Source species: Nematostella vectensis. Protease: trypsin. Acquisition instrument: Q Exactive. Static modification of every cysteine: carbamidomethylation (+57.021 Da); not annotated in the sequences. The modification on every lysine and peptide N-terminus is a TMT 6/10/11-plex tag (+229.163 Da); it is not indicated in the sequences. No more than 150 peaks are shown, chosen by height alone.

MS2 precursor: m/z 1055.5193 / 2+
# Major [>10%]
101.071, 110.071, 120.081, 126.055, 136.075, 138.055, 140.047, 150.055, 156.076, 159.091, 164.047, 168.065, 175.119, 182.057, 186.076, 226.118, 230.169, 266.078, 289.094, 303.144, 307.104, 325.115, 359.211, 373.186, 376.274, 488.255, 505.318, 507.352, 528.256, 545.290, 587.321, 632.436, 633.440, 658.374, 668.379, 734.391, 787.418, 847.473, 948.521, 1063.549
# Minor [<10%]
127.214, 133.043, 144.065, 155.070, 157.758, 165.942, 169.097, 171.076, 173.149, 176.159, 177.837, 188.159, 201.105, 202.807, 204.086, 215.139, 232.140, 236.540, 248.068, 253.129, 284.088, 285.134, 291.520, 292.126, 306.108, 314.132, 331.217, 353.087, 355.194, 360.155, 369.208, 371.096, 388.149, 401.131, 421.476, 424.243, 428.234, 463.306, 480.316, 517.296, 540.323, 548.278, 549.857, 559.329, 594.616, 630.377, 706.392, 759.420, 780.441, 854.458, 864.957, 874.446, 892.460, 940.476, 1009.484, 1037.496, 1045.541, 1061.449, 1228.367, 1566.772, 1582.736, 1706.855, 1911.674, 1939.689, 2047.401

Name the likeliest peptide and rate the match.
EEVFITDYQNNPQFH - 90%

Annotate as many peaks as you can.
101.07 [Imm-Q], 110.07 [Imm-H], 120.08 [Imm-F], 136.08 [Imm-Y], 156.08 [y1], 230.17 [intact tag], 285.13 [y2-H2O], 303.14 [y2], 331.22 [a1], 359.21 [b1], 373.19 [int. PQF], 488.26 [b2], 528.26 [y4], 559.33 [a3], 587.32 [b3], 706.39 [a4], 734.39 [b4], 847.47 [b5], 948.52 [b6], 1045.54 [b7-H2O], 1063.55 [b7]

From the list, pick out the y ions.
y1, y2 and y4.